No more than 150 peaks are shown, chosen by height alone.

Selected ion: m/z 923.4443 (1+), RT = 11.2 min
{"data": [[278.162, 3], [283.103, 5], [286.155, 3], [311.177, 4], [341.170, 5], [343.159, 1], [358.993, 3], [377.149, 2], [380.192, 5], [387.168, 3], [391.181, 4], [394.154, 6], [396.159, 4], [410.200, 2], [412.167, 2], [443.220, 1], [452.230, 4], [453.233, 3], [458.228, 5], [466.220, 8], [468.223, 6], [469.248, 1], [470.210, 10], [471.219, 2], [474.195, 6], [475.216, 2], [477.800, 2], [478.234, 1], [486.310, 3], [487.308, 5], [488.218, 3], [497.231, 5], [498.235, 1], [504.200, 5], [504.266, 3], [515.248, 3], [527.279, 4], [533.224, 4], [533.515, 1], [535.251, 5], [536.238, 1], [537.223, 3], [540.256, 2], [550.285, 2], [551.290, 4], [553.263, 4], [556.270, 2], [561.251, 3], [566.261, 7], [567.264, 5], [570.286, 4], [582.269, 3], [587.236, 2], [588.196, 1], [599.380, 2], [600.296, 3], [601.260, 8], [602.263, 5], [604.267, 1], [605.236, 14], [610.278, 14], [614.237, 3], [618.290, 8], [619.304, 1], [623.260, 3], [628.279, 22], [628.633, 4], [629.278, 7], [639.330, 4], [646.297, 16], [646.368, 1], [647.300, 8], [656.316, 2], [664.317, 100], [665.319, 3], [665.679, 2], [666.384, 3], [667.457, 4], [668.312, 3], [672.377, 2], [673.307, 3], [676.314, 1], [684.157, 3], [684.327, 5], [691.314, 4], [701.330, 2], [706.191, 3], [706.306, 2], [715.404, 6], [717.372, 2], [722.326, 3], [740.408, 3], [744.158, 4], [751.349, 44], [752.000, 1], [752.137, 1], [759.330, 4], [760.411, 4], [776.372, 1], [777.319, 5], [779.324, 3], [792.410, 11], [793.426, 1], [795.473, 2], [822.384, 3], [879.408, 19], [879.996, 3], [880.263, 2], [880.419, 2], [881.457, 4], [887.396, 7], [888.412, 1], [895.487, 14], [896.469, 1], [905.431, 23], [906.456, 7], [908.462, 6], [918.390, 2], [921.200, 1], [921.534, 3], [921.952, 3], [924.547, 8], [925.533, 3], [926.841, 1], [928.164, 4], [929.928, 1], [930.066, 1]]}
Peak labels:
- 278.162: y2 +MK
- 466.220: y4 +GM
- 664.317: y6 +PT
- 751.349: y7 +S
- 822.384: y8 +A
- 458.228: b5
- 515.248: b6 +G
- 646.297: b7 +M
- 777.319: b8 +M
- 391.181: y3-H2O
- 497.231: b6-H2O
- 628.279: b7-H2O
- 759.330: b8-H2O
- 618.290: a7
- 905.431: prec-H2O
- 343.159: SPTG internal
- 387.168: PTGM internal
- 498.235: b6-H2O M+1
- 619.304: a7 M+1
- 629.278: b7-H2O M+1
- 647.300: b7 M+1
- 665.319: y6 M+1
Rank 1: TASPTGMMK
Assignment confidence: high
Modifications: none; Formula: C37H66N10O13S2; Monoisotopic mass: 922.4252 Da; Precursor mass error: +12.8 ppm; Cleavages seen: 7 of 8; Taxon: Homo sapiens; Observed mass: 922.437 Da

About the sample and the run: The biological source of the sample is Homo sapiens. Sample details: material: pancreatic islets; clinical group: non-diabetic donor; treatment: none (untreated); extract: HLA class I-bound peptides (W6/32 immunoprecipitation). The analysis was done without digesting the sample with a protease. The peptides were measured on timsTOF SCP.